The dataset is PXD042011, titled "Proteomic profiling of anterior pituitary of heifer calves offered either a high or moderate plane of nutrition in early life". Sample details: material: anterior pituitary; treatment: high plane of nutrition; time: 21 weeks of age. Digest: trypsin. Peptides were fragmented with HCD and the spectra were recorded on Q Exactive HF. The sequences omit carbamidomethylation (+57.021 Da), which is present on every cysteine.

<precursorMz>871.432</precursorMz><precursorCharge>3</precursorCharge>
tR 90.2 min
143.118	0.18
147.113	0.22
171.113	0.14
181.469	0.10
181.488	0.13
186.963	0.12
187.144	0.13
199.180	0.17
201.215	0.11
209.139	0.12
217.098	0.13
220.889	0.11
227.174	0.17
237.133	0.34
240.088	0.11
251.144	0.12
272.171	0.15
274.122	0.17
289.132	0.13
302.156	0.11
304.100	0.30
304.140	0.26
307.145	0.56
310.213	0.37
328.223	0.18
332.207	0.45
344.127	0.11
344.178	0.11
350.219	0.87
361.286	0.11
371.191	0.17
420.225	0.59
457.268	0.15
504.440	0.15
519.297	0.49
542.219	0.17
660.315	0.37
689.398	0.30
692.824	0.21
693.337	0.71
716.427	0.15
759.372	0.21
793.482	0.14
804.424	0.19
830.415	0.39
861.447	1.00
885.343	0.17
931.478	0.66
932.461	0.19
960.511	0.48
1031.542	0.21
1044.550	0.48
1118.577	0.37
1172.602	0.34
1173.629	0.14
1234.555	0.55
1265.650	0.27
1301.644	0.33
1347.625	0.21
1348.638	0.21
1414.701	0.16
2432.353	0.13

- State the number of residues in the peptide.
  The peptide is 24 residues long.

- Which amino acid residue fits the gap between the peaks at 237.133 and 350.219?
  The match is leucine or isoleucine (L/I): gap 113.086, residue mass 113.084.

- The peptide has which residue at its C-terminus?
  Lysine, written K.

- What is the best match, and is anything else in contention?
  {"HVIPMDPNTNDLFSAVGDGIVLCK": "very high"}

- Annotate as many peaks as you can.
  y1 (147.11), y2 (307.15), y3 (420.23), y4 (519.30), y6 (689.40), y7 (804.42), y8 (861.45), y9 (960.51), y10 (1031.54), y11 (1118.58), y12 (1265.65), b2 (237.13), b3 (350.22), b6 (693.34), b11 (1234.56), b12 (1347.63), y2-H2O (289.13), b3-H2O (332.21), a2 (209.14), internal AV-CO (143.12), internal AV (171.11), internal LC (274.12), internal VIP (310.21), internal PMD (344.13), internal PNTND (542.22), b12 isotope (1348.64)
Likely interfering peptide: LLTLEQLTAVEMGAPR (2+, m/z 871.48): b2 (227.17), y2 (272.17), b3 (328.22), y6 (660.32), y8 (830.42), y10 (1044.55), y11 (1172.60), y12 (1301.64)